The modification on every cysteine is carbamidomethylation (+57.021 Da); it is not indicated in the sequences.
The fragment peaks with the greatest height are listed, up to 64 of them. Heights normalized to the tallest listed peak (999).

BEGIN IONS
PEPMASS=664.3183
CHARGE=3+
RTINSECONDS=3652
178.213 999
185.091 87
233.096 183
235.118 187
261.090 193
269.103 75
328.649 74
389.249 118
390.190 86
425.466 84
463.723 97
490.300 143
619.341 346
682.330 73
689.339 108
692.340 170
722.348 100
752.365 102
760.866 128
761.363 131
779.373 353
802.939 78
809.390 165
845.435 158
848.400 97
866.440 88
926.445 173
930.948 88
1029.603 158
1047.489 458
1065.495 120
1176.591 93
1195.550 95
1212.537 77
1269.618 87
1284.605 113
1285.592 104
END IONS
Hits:
1. EMLPHVGVSDFCETK[+114.0429]K: 95%
Modified residues: a diglycine remnant of ubiquitin on K15
Elemental formula: C85H135N23O28S2
Monoisotopic mass: 1989.9288 Da
Precursor mass error: +2.1 ppm
Explained intensity: 57%
Backbone bonds with an ion: 10 of 15
Protein's organism: Homo sapiens
Order not fixed by the main ion series: E1-M2, G7-D10, K15-K16
Assigned peaks: 389.249 y2 | 490.300 y3 | 619.341 y4 | 779.373 y5 | 390.190 y5++ | 926.445 y6 | 463.723 y6++ | 1284.605 y10 | 692.340 y11++ | 760.866 y12++ | 809.390 y13++ | 261.090 b2 | 1065.495 b10 | 761.363 y5-H2O | 689.339 b6-H2O | 845.435 b8-H2O | 1047.489 b10-H2O | 233.096 a2 | 235.118 internal-PH

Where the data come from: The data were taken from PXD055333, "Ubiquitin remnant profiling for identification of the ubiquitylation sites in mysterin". The biological source of the sample is Homo sapiens. The digesting enzyme was trypsin. Acquisition: HCD on Orbitrap Fusion Lumos.